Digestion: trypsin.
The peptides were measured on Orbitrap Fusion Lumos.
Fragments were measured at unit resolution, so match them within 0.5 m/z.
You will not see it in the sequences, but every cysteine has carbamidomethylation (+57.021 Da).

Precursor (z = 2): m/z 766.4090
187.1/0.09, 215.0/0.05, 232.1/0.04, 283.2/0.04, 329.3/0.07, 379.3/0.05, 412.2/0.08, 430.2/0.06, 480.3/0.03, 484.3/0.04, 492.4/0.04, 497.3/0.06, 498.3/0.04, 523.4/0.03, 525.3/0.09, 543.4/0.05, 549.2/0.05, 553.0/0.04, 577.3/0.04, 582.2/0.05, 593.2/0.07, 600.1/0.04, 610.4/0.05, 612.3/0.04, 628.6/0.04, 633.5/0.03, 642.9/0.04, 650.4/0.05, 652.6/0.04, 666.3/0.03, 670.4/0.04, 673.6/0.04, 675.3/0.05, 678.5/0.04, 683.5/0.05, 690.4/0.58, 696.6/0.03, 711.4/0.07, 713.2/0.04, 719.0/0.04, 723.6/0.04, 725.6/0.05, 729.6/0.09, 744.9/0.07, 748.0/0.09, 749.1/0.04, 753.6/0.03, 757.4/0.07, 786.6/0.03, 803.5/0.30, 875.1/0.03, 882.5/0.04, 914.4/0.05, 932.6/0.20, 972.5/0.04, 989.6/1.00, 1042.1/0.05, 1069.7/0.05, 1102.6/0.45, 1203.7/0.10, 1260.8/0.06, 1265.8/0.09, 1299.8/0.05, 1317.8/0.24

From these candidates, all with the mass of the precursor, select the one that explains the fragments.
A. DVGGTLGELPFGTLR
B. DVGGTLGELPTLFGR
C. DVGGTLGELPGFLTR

Answer: B, DVGGTLGELPTLFGR. Series b and y, matched ions: 15 for A, 18 for B and 15 for C.

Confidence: very high, 99%
Peak annotations: 232.1: y2 +GR, 379.3: y3 +F, 492.4: y4 +L, 690.4: y6 +PT, 803.5: y7 +L, 932.6: y8 +E, 989.6: y9 +G, 1102.6: y10 +L, 1203.7: y11 +T, 1260.8: y12 +G, 1317.8: y13 +G, 329.3: b4, 430.2: b5 +T, 543.4: b6 +L, 972.5: y9-NH3, 1299.8: y13-H2O, 412.2: b5-H2O, 525.3: b6-H2O, 711.4: b8-H2O, 187.1: a2, 757.4: precursor-H2O²⁺